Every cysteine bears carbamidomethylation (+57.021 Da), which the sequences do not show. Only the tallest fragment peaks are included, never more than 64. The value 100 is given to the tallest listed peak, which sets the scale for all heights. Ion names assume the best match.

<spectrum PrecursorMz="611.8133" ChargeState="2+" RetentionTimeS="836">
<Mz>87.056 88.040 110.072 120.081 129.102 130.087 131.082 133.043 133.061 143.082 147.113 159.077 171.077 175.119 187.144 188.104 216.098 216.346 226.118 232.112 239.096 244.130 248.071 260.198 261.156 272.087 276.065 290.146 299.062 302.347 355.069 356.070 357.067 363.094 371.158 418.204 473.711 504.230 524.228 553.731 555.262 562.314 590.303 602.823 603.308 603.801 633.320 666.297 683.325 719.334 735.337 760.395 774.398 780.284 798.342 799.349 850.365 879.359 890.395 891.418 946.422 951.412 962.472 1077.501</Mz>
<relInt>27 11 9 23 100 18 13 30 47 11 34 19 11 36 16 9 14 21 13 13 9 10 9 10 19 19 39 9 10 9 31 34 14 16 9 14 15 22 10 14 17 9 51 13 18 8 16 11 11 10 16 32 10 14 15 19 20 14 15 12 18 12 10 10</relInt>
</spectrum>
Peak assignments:
  87.056 N immonium
  120.081 F immonium
  129.102 y1-H2O+
  130.087 y1-NH3+
  147.113 y1+
  244.130 y2-NH3+
  261.156 y2+
  562.314 a5+
  590.303 b5+
  633.320 y6+
  962.472 b9+
First choice: RNTAFPSSTNK (0.90)
Mods: none; Molecular formula: C51H83N17O18; Monoisotopic mass: 1221.6102 Da; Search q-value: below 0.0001; Order not shown by the fragments: R1-F5, P6-T9

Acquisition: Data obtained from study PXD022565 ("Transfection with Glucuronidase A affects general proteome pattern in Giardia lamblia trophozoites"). The sample comes from Giardia duodenalis assemblage B. Recorded for this sample: strain: WBC6; material: trophozoites; genotype: wild type (untransfected); medium: modified TYI-S-33. Enzyme used for proteolysis: trypsin. Run on Q Exactive HF, fragmented with HCD.